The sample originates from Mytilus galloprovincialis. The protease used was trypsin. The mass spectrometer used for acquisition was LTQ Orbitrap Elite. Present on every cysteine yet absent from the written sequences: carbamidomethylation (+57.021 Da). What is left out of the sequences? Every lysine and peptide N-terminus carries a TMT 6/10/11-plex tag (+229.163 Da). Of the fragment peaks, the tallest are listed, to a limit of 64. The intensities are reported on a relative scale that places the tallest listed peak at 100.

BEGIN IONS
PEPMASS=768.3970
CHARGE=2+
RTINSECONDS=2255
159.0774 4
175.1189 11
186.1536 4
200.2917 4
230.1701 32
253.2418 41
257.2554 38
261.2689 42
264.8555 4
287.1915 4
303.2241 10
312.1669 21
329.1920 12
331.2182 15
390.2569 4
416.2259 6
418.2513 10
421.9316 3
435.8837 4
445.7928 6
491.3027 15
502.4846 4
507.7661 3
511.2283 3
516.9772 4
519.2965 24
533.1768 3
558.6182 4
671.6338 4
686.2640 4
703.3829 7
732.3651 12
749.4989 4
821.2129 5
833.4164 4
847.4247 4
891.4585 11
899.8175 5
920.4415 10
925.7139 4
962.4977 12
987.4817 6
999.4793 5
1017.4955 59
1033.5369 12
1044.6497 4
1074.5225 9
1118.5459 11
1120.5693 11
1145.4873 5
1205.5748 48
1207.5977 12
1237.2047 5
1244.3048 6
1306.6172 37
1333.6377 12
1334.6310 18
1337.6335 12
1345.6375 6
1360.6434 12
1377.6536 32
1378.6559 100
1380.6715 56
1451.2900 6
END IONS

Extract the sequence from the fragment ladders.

The precursor at m/z 768.3970 with charge 2+ has a neutral mass of 1534.779 Da.

y ions, from the C-terminus, starting at water plus a proton (19.018):
y1 175.1189: +156.1011 = R
y3 329.1920: +154.0731 = maybe G + P; order not shown
y4 416.2259: +87.0339 = S
y? 732.3651: +316.1392 = maybe C(+57.02) + R; order not shown
y? 833.4164: +101.0513 = T
y? 920.4415: +87.0251 = S
y? 1017.4955: +97.0540 = P
y? 1118.5459: +101.0504 = T
y? 1205.5748: +87.0289 = S
Subtracting the last y ion from MH+: 330.21 = T with the terminal +229.16

For the b series, read from the N-terminus and start from a proton (1.007):
b1 331.2182: +330.2109 = T with the terminal +229.16
b2 418.2513: +87.0331 = S
b3 519.2965: +101.0452 = T
b5 703.3829: +184.0864 = maybe P + S; order not shown
b7 891.4585: +188.0756 = maybe G + M, or S + T; order not shown
b8 962.4977: +71.0392 = A
b9 1033.5369: +71.0392 = A
b10 1120.5693: +87.0324 = S
b11 1207.5977: +87.0284 = S
End of the b ladder to MH+ - H2O: 310.18 = residues not identified by this step

From b 891.4585, y 732.3651 and the neutral mass: 87.03 = S

Reading, N- to C-terminus: TSTPSTSAASS{154.0731}R (unresolved stretches are given as masses).

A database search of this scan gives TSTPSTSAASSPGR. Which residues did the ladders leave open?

Gap 154.0731 -> PG (154.074)
Total: 1534.779 Da calculated, 1534.779 Da from the precursor.

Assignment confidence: firm
Assigned peaks: 175.1189 is y1 | 230.1701 is tag ion | 303.2241 is a1 | 312.1669 is y3-NH3 | 329.1920 is y3 | 331.2182 is b1 | 390.2569 is a2 | 416.2259 is y4 | 418.2513 is b2 | 491.3027 is a3 | 519.2965 is b3 | 703.3829 is b5 | 732.3651 is y8 | 833.4164 is y9 | 891.4585 is b7 | 920.4415 is y10 | 962.4977 is b8 | 999.4793 is y11-H2O | 1017.4955 is y11 | 1033.5369 is b9 | 1118.5459 is y12 | 1120.5693 is b10 | 1205.5748 is y13 | 1207.5977 is b11